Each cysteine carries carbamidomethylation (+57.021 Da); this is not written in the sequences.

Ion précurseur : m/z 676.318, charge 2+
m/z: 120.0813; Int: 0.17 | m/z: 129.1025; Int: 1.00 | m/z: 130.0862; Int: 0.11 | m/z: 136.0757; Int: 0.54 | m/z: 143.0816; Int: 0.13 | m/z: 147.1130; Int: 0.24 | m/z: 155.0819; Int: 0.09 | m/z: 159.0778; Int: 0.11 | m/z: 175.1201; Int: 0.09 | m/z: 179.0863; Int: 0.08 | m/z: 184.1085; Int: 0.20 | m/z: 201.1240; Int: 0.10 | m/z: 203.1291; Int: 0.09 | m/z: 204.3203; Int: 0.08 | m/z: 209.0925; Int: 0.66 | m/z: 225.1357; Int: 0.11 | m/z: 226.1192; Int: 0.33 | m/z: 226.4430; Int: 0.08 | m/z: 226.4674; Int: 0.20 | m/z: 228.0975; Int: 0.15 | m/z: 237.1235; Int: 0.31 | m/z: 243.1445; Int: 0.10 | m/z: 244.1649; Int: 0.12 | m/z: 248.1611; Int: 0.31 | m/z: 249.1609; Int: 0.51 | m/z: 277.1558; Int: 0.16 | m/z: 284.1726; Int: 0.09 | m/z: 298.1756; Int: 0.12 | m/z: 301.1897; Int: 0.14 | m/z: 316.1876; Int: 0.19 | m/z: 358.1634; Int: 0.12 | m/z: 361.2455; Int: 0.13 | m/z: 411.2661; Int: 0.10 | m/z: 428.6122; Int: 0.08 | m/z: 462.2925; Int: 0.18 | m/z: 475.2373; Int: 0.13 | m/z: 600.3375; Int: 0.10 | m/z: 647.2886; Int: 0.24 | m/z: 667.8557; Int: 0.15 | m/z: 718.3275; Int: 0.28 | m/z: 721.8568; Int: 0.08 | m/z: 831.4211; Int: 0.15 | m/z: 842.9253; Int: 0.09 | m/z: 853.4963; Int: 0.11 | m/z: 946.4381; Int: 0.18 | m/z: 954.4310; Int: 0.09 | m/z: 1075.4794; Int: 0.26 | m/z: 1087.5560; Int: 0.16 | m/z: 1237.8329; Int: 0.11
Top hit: YLEDLAGDYHR
Match confidence: high
Other contenders: none in contention
Theoretical neutral mass: 1350.6204 Da; Intensity explained: 28%; Bonds covered: 7 of 10
Fragment assignments:
136.0757 Y immonium
175.1201 y1
249.1609 a2
277.1558 b2
358.1634 int. LED
475.2373 y3
647.2886 y5
718.3275 y6
831.4211 y7
946.4381 y8
1075.4794 y9

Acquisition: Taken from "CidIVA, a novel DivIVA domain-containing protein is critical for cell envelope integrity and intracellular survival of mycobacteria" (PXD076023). FLAG immunoprecipitation from cell lysates; reduction with TCEP, alkylation with iodoacetamide, trypsin digestion 16 h at 37 °C, C18 cleanup; LC-MS/MS on Orbitrap, Proteome Discoverer results. Sample conditions: organism: Mycobacterium smegmatis; material: cell lysate immunoprecipitate; treatment: anti-FLAG pull-down; time: 12 h growth. Proteins were proteolysed with trypsin. Recorded with HCD fragmentation (instrument: orbitrap).